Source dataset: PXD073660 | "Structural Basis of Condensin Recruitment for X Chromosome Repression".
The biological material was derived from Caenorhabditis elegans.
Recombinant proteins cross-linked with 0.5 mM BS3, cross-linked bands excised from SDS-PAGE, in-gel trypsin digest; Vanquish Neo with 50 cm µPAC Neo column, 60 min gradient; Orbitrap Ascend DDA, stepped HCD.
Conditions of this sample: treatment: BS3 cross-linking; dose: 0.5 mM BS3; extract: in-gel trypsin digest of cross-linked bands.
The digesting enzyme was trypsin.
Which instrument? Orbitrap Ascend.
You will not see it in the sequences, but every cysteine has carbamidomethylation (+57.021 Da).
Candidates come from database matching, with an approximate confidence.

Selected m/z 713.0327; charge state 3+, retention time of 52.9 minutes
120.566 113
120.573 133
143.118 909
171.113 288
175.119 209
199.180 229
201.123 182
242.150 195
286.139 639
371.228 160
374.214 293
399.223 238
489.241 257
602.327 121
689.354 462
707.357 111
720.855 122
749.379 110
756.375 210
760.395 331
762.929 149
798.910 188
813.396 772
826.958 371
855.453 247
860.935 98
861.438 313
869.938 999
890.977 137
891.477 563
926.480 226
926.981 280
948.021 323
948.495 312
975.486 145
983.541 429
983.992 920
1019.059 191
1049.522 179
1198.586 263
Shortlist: none found